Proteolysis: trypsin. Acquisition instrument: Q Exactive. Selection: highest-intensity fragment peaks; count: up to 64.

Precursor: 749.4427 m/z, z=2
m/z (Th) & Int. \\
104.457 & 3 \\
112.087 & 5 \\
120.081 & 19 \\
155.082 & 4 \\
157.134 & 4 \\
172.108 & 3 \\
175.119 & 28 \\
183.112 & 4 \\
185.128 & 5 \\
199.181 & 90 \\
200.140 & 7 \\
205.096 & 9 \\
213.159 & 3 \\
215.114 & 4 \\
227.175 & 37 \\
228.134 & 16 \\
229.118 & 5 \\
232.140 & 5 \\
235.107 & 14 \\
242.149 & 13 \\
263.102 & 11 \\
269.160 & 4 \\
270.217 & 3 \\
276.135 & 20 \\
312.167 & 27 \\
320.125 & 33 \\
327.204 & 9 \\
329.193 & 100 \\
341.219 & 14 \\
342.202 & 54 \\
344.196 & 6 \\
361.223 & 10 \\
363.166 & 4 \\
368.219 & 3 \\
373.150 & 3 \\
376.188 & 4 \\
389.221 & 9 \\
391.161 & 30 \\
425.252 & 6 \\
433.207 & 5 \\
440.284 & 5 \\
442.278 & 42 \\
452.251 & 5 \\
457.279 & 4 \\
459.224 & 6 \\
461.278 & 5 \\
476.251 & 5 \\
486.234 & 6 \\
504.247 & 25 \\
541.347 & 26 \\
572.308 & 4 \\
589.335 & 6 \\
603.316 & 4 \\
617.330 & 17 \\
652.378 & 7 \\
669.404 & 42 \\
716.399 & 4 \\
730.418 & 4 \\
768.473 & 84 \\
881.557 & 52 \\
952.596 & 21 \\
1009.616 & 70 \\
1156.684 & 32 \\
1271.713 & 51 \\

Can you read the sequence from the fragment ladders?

Precursor m/z = 749.4427, charge = 2+, neutral mass = 1496.871 Da.

Beginning at water plus a proton (19.018), read the y ions from the C-terminus:
y1 175.119: +156.101 = R
y2 232.140: +57.021 = G
y3 329.193: +97.053 = P
y4 442.278: +113.085 = L/I
y5 541.347: +99.069 = V
y6 669.404: +128.057 = Q
y7 768.473: +99.069 = V
y8 881.557: +113.084 = L/I
y9 952.596: +71.039 = A
y10 1009.616: +57.020 = G
y11 1156.684: +147.068 = F
y12 1271.713: +115.029 = D
Step from the final y ion to the whole peptide (MH+): 226.17 = maybe L/I + L/I

For the b series, read from the N-terminus and start from a proton (1.007):
b2 227.175: +226.168 = maybe L/I + L/I
b3 342.202: +115.027 = D
b ion 617.330: +275.128 = maybe F + Q, or K + M(+15.99); order not shown
b ion 730.418: +113.088 = L/I

These steps get as far as {226.168}DFGALVQVLPGR, leaving the gaps open. L is written for L/I.

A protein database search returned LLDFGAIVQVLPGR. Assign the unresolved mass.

LL accounts for the 226.168 gap (calc. 226.168).
Peptide mass: 1496.871 Da (calculated).

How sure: 0.99
Labelled peaks:
175.119,y1+
232.140,y2+
329.193,y3+
442.278,y4+
541.347,y5+
669.404,y6+
768.473,y7+
881.557,y8+
952.596,y9+
1009.616,y10+
1156.684,y11+
1271.713,y12+
227.175,b2+
342.202,b3+
617.330,b6+
730.418,b7+
215.114,y2-NH3+
312.167,y3-NH3+
425.252,y4-NH3+
652.378,y6-NH3+
199.181,a2+
589.335,a6+
155.082,internal-PG
157.134,internal-AI-CO
185.128,internal-AI
200.140,internal-VQ-CO
205.096,internal-FG
213.159,internal-IV
228.134,internal-VQ
229.118,internal-LD
235.107,internal-DF-CO
242.149,internal-GAI
263.102,internal-DF
276.135,internal-FGA
320.125,internal-DFG
327.204,internal-VQV
341.219,internal-IVQ
376.188,internal-LDF
389.221,internal-FGAI
391.161,internal-DFGA
433.207,internal-LDFG
440.284,internal-IVQV
112.087,imm(R-NH3)
120.081,imm(F)